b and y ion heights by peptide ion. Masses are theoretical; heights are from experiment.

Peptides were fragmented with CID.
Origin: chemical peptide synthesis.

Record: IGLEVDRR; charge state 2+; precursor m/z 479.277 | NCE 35
171.113=3 = b2
175.119=23 = y1
273.161=3 = y4^2
284.197=3 = b3
331.220=100 = y2
337.683=3 = y5^2
394.225=7 = y6^2
413.239=11 = b4
422.735=8 = y7^2
446.247=3 = y3
512.308=3 = b5
545.315=4 = y4
627.335=65 = b6
674.358=1 = y5
783.436=10 = b7

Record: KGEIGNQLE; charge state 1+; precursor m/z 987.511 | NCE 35
389.203=2 = y3
428.250=12 = b4
485.272=8 = b5
503.246=1 = y4
560.267=2 = y5
599.315=20 = b6
673.352=22 = y6
727.373=33 = b7
802.394=4 = y7
840.457=100 = b8
859.416=20 = y8

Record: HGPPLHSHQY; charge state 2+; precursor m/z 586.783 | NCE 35
195.088=59 = b2
292.140=23 = b3
310.140=7 = y2
389.193=2 = b4
432.217=18 = b8^2
441.217=12 = y7^2
447.199=14 = y3
489.743=29 = y8^2
496.246=100 = b9^2
502.277=14 = b5
518.254=61 = y9^2
534.231=25 = y4
639.336=25 = b6
671.290=18 = y5
726.368=22 = b7
784.374=5 = y6
863.427=35 = b8
881.426=9 = y7
978.479=68 = y8
991.486=9 = b9
1035.501=19 = y9

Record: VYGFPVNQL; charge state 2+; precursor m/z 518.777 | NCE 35
260.160=3 = y2
263.139=4 = b2
320.160=3 = b3
374.203=14 = y3
467.229=61 = b4
473.272=8 = y4
564.282=4 = b5
570.325=100 = y5
663.350=18 = b6
717.393=2 = y6
774.414=6 = y7
777.393=6 = b7
905.452=18 = b8

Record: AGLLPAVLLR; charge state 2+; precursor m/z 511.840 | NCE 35
242.150=19 = b3
288.203=3 = y2
334.726=5 = y6^2
355.234=34 = b4
391.268=6 = y7^2
401.287=3 = y3
447.810=3 = y8^2
452.287=1 = b5
500.355=2 = y4
571.393=2 = y5
622.392=3 = b7
668.445=100 = y6
735.476=3 = b8
781.529=6 = y7
848.560=1 = b9

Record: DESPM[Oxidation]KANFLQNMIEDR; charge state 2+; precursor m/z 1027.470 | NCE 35
290.146=2 = y2
419.188=8 = y3
429.162=1 = b4
532.273=7 = y4
576.197=1 = b5
583.287=2 = y9^2
640.309=2 = y10^2
663.313=8 = y5
696.317=2 = b12^2
704.292=2 = b6
739.875=3 = y12^2
761.837=2 = b13^2
775.329=7 = b7
777.356=15 = y6
813.392=3 = y13^2
818.379=4 = b14^2
861.919=50 = y14^2
882.900=3 = b15^2
889.372=4 = b8
905.415=100 = y7
940.414=2 = b16^2
969.956=64 = y16^2
1018.499=32 = y8
1149.525=3 = b10
1165.567=12 = y9
1277.583=4 = b11
1279.610=31 = y10
1350.647=30 = y11
1391.626=3 = b12
1478.742=6 = y12
1522.667=1 = b13
1635.750=3 = b14
1764.793=3 = b15
1879.820=7 = b16

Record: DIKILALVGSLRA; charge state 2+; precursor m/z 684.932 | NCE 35
229.118=1 = b2
246.156=2 = y2
357.213=7 = b3
358.227=3 = y7^2
359.240=4 = y3
433.789=1 = b8^2
446.272=22 = y4
470.297=39 = b4
503.294=64 = y5
505.816=3 = b10^2
506.829=1 = y10^2
562.358=8 = b11^2
570.877=78 = y11^2
583.381=31 = b5
602.362=39 = y6
627.419=75 = y12^2
640.408=62 = b12^2
654.419=23 = b6
715.446=38 = y7
767.503=20 = b7
786.483=59 = y8
866.571=32 = b8
899.567=100 = y9
923.592=14 = b9
1010.624=4 = b10
1012.651=48 = y10
1123.708=3 = b11
1140.746=4 = y11

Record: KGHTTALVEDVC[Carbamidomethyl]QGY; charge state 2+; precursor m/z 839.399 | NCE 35
323.183=2 = b3
355.203=2 = b7^2
367.161=7 = y3
404.737=1 = b8^2
424.230=16 = b4
469.259=2 = b9^2
525.278=9 = b5
527.192=19 = y4
576.306=4 = b11^2
596.315=9 = b6
626.260=13 = y5
656.322=9 = b12^2
709.399=16 = b7
720.351=24 = b13^2
741.287=9 = y6
748.862=100 = b14^2
775.351=19 = y14^2
808.468=37 = b8
870.330=9 = y7
937.510=13 = b9
969.398=13 = y8
1052.537=15 = b10
1082.482=4 = y9
1151.605=26 = b11
1153.519=7 = y10
1254.567=2 = y11
1311.636=12 = b12
1355.615=1 = y12
1492.674=2 = y13
1549.695=4 = y14

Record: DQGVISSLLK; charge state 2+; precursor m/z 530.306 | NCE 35
244.093=26 = b2
260.197=3 = y2
301.114=15 = b3
373.281=5 = y3
400.183=37 = b4
460.313=8 = y4
472.792=5 = y9^2
513.267=46 = b5
547.345=26 = y5
600.299=4 = b6
660.429=100 = y6
687.331=1 = b7
759.497=9 = y7
800.415=2 = b8
816.519=73 = y8
913.499=6 = b9

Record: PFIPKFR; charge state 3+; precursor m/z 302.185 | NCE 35
161.597=3 = y2^2
175.119=12 = y1
225.645=13 = y3^2
245.128=22 = b2
274.171=35 = y4^2
292.184=12 = b5^2
322.187=100 = y2
330.713=29 = y5^2
358.213=25 = b3
365.718=3 = b6^2
404.247=54 = y6^2
450.282=9 = y3
455.265=19 = b4
547.335=35 = y4